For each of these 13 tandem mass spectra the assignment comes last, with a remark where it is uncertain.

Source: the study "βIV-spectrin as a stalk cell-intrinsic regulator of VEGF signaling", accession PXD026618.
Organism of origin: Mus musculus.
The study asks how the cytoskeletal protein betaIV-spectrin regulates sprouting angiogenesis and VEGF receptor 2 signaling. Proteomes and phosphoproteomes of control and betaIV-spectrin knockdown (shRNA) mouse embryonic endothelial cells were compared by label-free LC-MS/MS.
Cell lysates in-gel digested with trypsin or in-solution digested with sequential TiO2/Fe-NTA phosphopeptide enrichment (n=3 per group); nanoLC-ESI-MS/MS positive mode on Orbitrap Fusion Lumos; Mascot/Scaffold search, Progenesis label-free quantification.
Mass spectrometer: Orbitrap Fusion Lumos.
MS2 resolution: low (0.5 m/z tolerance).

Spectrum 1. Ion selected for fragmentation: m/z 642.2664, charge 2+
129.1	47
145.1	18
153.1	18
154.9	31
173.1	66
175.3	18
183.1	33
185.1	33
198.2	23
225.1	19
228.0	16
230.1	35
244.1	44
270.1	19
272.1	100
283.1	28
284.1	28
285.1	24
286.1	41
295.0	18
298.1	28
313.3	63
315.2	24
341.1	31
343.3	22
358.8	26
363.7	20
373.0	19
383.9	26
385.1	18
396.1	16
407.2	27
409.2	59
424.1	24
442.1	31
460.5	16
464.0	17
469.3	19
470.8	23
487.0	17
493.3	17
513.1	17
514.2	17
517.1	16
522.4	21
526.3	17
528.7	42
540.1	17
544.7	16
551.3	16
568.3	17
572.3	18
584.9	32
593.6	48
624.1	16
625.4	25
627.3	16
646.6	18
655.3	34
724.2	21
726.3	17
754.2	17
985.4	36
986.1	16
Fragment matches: y1 175.3, y2 272.1, y3-H3PO4 341.1, y4-H3PO4 469.3, y6-H3PO4 655.3, y7-H3PO4 726.3, y10-H3PO4 985.4, b2-H2O 183.1, b3-H2O 270.1, b5-H2O 442.1, b6-H2O 513.1, a2 173.1, parent-H3PO4++ 593.6
Hits:
  EASGDAGEKS[+79.9663]PR (0.99)

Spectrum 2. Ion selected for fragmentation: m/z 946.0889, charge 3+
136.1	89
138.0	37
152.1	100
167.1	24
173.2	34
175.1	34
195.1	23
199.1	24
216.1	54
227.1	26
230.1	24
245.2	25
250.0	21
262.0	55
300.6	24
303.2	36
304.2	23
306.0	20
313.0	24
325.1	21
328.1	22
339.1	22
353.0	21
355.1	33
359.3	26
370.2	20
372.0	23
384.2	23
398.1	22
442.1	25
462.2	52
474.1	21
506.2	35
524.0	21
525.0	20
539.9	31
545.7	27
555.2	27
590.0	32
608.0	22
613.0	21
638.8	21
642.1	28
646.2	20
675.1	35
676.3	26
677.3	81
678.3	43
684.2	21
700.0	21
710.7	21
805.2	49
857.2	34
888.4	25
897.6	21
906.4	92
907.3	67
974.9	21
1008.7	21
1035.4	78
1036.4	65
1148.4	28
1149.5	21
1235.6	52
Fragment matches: no assignments
Hits: unidentified

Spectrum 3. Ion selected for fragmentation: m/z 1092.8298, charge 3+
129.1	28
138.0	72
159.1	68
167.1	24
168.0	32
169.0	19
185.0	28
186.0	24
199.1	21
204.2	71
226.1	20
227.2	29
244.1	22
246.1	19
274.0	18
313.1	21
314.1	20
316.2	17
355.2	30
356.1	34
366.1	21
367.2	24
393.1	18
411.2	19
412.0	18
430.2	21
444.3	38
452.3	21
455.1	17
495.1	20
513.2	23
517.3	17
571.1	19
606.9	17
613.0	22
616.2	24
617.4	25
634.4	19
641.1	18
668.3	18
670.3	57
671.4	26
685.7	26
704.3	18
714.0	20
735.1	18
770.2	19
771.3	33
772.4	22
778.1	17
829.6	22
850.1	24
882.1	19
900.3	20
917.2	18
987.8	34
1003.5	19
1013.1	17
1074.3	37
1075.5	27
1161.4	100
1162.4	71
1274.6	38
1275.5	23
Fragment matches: no assignments
Hits: unknown

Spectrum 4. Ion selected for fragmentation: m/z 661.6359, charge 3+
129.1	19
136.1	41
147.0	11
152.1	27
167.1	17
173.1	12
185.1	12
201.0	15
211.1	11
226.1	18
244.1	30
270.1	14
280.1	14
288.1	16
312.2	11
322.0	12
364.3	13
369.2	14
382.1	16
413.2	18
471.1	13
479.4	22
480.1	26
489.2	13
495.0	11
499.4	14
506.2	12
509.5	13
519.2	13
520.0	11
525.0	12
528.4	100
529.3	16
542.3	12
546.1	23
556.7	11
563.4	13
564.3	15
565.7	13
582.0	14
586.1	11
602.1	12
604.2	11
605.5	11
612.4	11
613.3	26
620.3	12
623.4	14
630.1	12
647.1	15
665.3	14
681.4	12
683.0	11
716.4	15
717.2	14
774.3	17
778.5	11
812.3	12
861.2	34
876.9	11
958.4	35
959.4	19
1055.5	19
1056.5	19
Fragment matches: y1 147.0, y2 244.1, y5 489.2, y6 546.1, y8 774.3, y10 958.4, y10++ 480.1, y11 1055.5, y11++ 528.4, b2 201.0, b3 288.1, y2-H2O 226.1, b3-H2O 270.1, a2 173.1, y9 or b18-H2O++ 861.2, y10 13C 959.4
Hits:
  LSSVSGS[+79.9663]TEPPSLDGTSGPK (0.35)
  LSS[+79.9663]VSGSTEPPSLDGTSGPK (0.20)
  LSSVS[+79.9663]GSTEPPSLDGTSGPK (0.20)
  LSSVSGST[+79.9663]EPPSLDGTSGPK (0.15)

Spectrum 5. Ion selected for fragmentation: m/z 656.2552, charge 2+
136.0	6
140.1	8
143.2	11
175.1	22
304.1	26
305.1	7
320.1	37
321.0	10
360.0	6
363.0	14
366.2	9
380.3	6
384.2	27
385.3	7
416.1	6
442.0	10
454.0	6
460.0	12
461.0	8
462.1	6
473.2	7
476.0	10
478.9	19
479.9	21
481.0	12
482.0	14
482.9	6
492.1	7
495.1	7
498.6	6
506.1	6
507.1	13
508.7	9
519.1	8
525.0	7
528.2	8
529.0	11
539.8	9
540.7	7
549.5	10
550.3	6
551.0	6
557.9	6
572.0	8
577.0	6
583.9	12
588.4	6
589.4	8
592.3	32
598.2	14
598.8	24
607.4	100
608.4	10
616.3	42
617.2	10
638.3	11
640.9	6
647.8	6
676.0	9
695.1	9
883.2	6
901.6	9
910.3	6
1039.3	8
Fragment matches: y1 175.1, y2 304.1, y3-NH3 416.1, y7-H3PO4 883.2, b8-H3PO4 910.3, b9-H3PO4 1039.3, parent-H3PO4++ 607.4, immonium Y 136.0
Hits:
  RSSMSS[+79.9663]YEER (0.50)
  RSSMS[+79.9663]SYEER (0.30)
  RSS[+79.9663]MSSYEER (0.10)
  RS[+79.9663]SMSSYEER (0.10)

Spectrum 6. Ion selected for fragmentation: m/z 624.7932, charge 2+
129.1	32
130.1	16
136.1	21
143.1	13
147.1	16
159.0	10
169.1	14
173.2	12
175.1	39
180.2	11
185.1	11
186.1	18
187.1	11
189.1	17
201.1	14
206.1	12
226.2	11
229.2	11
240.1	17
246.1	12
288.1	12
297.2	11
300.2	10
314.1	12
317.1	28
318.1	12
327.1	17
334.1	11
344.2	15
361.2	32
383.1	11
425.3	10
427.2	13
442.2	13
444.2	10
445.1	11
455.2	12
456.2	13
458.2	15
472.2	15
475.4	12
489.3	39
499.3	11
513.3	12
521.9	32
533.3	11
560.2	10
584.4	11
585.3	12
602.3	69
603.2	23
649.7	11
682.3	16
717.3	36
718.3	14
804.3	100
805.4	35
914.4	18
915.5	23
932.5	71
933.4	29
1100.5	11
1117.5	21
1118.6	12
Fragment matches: y1 175.1, y2 361.2, y3 489.3, y4 602.3, y5 717.3, y6 804.3, y7 932.5, y9 1117.5, b2 189.1, b3 317.1, b4 445.1, y3-NH3 472.2, y4-NH3 585.3, y7-H2O 914.4, y8-H2O++ 521.9, y9-NH3 1100.5, b3-NH3 300.2, b4-H2O 427.2, immonium W 159.0, y4 13C 603.2, y5 13C 718.3, y6 13C 805.4, y7 13C 933.4, y9 13C 1118.6
Hits:
  MGQQSDIQWR (0.90)

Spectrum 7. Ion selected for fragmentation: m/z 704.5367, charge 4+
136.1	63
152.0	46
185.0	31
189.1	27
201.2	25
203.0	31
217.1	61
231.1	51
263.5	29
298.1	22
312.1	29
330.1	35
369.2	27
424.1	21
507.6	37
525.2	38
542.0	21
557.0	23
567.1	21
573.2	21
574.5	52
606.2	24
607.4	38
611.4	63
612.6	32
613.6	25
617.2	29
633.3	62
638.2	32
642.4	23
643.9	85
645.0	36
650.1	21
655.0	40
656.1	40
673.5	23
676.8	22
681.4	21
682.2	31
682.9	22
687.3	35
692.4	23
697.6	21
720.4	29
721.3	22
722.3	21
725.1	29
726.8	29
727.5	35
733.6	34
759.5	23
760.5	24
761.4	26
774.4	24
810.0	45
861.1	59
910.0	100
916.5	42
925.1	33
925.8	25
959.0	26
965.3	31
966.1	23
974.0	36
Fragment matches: no assignments
Hits: none found

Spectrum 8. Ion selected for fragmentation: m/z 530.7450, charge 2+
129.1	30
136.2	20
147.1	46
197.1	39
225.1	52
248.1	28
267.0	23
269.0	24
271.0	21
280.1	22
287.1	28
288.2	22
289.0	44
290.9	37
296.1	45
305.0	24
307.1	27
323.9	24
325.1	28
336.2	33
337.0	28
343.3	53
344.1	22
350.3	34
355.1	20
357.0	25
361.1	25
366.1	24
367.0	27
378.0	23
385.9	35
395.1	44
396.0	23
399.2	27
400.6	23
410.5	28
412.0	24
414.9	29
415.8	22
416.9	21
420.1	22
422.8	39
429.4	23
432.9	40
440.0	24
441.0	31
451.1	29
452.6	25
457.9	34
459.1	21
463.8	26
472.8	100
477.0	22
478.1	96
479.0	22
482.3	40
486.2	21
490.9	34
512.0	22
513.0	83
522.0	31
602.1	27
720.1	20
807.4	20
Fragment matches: no assignments
Hits: unassigned

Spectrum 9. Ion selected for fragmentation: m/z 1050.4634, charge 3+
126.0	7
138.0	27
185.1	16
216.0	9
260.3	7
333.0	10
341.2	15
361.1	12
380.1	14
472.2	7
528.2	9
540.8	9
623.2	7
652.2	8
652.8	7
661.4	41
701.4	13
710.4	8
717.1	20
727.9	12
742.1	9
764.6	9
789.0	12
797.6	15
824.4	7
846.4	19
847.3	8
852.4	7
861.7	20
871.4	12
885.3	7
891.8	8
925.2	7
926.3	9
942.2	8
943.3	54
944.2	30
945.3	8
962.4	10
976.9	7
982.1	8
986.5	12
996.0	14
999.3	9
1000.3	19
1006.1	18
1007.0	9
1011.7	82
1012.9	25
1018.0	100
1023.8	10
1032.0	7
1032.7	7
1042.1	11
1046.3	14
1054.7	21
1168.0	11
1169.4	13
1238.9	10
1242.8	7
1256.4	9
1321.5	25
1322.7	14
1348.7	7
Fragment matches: no assignments
Hits: unassigned

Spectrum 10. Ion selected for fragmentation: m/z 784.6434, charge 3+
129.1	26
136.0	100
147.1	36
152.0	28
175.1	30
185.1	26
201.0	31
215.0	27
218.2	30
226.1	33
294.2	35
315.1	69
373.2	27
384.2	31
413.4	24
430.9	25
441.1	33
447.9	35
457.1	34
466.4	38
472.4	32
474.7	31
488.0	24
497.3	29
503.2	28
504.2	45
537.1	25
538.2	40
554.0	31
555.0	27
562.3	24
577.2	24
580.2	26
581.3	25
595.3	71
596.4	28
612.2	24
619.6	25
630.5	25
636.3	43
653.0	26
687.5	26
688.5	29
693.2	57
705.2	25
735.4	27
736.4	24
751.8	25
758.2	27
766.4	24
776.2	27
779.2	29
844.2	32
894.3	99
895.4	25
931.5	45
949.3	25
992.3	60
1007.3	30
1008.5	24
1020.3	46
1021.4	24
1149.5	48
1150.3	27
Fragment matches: y1 147.1, y2 218.2, y3 315.1, y6 636.3, y7 693.2, b3 373.2, b9 949.3, b10 1020.3, b11 1149.5, y1-H2O 129.1, y4-H3PO4 384.2, y6-H3PO4 538.2, y7-H3PO4 595.3, y10-H3PO4 992.3, b7-NH3 758.2, y7-H3PO4 13C 596.4, b10 13C 1021.4, b11 13C 1150.3
Hits:
  KEDVSESSSAELDS[+79.9663]DGPGS[+79.9663]PAK (0.98)

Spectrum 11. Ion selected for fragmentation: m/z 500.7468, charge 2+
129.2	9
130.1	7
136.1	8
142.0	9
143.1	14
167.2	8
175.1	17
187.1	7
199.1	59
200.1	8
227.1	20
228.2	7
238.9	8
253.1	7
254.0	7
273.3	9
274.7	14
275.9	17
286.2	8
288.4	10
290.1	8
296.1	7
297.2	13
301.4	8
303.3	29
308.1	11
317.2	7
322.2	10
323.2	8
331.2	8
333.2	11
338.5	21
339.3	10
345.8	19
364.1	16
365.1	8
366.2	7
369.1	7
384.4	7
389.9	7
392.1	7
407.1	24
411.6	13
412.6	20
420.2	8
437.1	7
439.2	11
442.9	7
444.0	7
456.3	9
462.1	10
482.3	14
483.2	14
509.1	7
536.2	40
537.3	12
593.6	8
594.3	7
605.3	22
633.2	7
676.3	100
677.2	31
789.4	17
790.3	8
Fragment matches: y1 175.1, y3 439.2, y4 536.2, b2 227.1, y5-H3PO4 605.3, y6-H3PO4 676.3, y7-H3PO4 789.4, a2 199.1, a4 437.1, immonium Y 136.1, y4 13C 537.3, y6-H3PO4 13C 677.2, y7-H3PO4 13C 790.3
Hits:
  LLAS[+79.9663]PTYR (0.99)

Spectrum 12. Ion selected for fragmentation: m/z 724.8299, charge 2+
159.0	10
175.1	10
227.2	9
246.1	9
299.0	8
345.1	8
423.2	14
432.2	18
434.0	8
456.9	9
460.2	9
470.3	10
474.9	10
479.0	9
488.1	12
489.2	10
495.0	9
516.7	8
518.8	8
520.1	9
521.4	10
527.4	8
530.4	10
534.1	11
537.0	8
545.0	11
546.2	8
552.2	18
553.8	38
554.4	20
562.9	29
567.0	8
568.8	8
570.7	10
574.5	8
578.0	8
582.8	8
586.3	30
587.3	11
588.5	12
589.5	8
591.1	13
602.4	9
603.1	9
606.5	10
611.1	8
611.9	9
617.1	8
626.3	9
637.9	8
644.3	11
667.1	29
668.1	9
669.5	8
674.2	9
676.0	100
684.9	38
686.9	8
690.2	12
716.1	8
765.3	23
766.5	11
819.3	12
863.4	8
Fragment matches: y1 175.1, y5 586.3, b4 488.1, y10-H3PO4++ 553.8, b4-H2O 470.3, b7-H3PO4 765.3, a4 460.2, parent-H3PO4++ 676.0, parent-H2O++ 716.1, y5 13C 587.3
Hits:
  EDSRPPT[+79.9663]PVSQR (0.85)
  EDSRPPTPVS[+79.9663]QR (0.10)

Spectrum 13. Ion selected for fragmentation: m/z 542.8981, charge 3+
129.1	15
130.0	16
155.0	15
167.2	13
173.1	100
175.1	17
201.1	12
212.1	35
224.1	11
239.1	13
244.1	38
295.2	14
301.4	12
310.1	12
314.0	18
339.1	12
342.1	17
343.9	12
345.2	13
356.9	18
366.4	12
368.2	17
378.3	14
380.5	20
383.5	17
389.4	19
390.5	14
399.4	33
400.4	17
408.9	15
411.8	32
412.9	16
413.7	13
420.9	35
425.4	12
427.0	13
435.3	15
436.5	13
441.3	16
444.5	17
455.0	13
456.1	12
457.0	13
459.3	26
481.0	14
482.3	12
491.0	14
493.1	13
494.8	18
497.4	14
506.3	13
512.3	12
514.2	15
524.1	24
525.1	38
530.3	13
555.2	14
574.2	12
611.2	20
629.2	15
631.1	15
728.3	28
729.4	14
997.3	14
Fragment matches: y1 175.1, y3 459.3, y4 574.2, y5 631.1, y6 728.3, b2 201.1, y7-H3PO4++ 399.4, a2 173.1, y3-H2O or b8-H2O++ 441.3, b5-H2O or y13+++ 514.2, y6 13C 729.4
Hits:
  SLDSESIS[+79.9663]PGDFHR (0.98)